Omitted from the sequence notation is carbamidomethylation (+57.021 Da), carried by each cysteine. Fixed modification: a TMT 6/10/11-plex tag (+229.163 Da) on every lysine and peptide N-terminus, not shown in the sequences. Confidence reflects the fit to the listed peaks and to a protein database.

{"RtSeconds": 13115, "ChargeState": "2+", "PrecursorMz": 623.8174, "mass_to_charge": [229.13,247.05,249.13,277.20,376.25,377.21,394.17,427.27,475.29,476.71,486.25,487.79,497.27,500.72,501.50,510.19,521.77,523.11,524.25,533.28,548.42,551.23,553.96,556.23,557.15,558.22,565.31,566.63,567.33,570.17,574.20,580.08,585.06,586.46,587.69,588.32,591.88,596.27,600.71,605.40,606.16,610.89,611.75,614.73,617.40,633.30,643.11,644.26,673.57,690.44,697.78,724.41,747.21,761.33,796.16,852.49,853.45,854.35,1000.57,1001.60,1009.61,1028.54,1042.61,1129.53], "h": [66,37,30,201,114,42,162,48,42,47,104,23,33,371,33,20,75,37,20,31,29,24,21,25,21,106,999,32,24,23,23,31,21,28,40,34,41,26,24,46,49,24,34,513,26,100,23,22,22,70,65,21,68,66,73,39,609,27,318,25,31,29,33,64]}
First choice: GAGAFGYFEV
Estimated confidence: secure, 99%
Modified residues: only the fixed ones; Elemental formula: C57[13C]4H84N11[15N]O16; Mass error: -2.4 ppm; Intensity explained: 42%; Measured neutral mass: 1245.620 Da; Residues whose order the peaks leave open: G1-A4
Interpreted peaks:
229.13	y(2)-H2O
247.05	y(2)
376.25	y(3)-H2O
394.17	y(3)
486.25	b(4)
596.27	y(5)-H2O
614.73	prec-H2O^2
633.30	b(5)
690.44	b(6)
761.33	y(6)
853.45	b(7)
854.35	b(7)+i
1000.57	b(8)
1001.60	b(8)+i
1129.53	b(9)

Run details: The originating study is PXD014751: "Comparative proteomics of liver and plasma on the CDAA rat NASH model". Sample source (organism): Rattus norvegicus. The sample: strain: Han Wistar (RjHan:WI); time: 12 weeks on diet; diet: CDAA and CSAA animals mixed in one TMT plex. Proteolytic enzyme: trypsin. These are CID spectra acquired on Orbitrap Fusion Lumos. Fragment masses are of low resolution, good to about 0.5 m/z.